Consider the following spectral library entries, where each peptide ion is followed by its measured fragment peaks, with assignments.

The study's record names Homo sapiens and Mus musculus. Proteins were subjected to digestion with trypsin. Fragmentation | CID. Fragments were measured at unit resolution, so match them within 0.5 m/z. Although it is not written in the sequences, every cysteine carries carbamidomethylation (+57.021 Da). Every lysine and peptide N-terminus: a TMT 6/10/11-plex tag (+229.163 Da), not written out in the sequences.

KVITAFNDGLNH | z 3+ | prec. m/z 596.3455
230.20 1
235.11 3
236.18 1
252.12 2 y_2-H2O
253.09 3 y_2-NH3
270.20 3 y_2
280.50 2
294.22 2
329.92 2
343.67 3 b_2++
386.22 2
400.36 6
422.28 1
423.15 4 y_4-NH3
440.32 11 y_4
441.29 3 y_4 M+1
450.82 7 b_4++
486.20 4
486.98 1
502.98 1
506.36 2
538.42 2
539.38 1
559.95 2
560.66 1
575.23 2
576.16 5
577.06 1
581.35 16
582.10 3
584.94 12
586.39 1
587.91 1
590.73 37 precursor-H2O+++
617.08 4 b_7++
625.70 1
674.25 29 b_8++
674.99 33
694.51 1
703.17 30 b_9++
704.30 3
737.08 2
745.76 5
746.66 2
750.93 2
759.77 38 b_10++
760.82 2
767.70 1
793.80 1
794.81 2
798.53 1
802.43 3
803.10 2
807.71 3
808.35 3
815.31 3
816.95 100 b_11++
971.59 2
972.47 1
988.47 1
P(correct): 99%

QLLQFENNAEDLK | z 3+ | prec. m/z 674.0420
376.20 63 y_1
377.20 9 y_1 M+1
417.26 4
430.47 5
442.92 4
471.27 4
489.43 22 y_2
490.40 6 y_2 M+1
495.42 4
511.27 9
516.98 5 y_7++
525.88 6
529.05 9
544.11 9
552.18 4
556.59 6
558.99 4
560.35 7
584.33 17 b_3
586.32 7 y_3-H2O
594.32 9
604.39 36 y_3
605.33 8 y_3 M+1
609.03 20 b_8++
636.12 6
638.62 11
639.98 5
644.62 100 b_9++
646.08 8
654.10 5
655.22 13 y_9++
656.34 12
659.11 5
662.73 13
663.64 4
665.34 6
667.97 8 precursor-H2O+++
687.77 4
691.79 5
699.72 6
700.40 10
701.19 6
709.05 15 b_10++
712.34 16 b_4
715.81 7
733.43 28 y_4
734.34 8 y_4 M+1
757.81 14 b_11-H2O++ or b_11-NH3++
758.74 4
766.43 37 b_11++
767.19 11
787.95 11
788.59 8
804.55 7 y_5
814.58 7
823.25 30 b_12++
824.23 4
859.30 6
860.37 5
988.51 9 b_6
989.51 5 b_6 M+1
1000.40 5
1056.44 4
1187.48 4
P(correct): 99%

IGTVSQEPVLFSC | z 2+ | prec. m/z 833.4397
266.07 21 y_2
343.24 14 b_1
413.08 47 y_3
467.32 9
508.31 9
526.29 21 y_4
563.61 17
598.16 9
600.32 16 b_4
618.22 12
627.31 20
628.04 21
644.48 9
658.64 9
677.55 11
679.90 10
700.86 27
705.23 9
718.73 11
722.35 64 y_6
729.97 19
734.63 11
735.35 11
744.56 26
754.62 9
769.92 20
789.35 10
791.20 16
793.69 9
798.19 37
801.29 14
801.95 15
804.51 19
805.35 11
809.04 15
811.14 26
812.12 38
812.92 16
813.62 13
815.27 41
816.37 12
824.41 27 precursor-H2O++
849.25 12
887.28 10
889.36 23
910.19 9
927.77 12
944.52 62 b_7
945.47 12 b_7 M+1
947.79 11
970.32 9
978.39 10
1000.27 9
1062.28 22
1066.56 19 y_9
1140.55 38 b_9
1145.20 9
1253.69 47 b_10
1322.58 11
1323.57 32 y_12
1400.85 100 b_11
1401.63 10
1487.81 19 b_12
1508.61 10
P(correct): 99%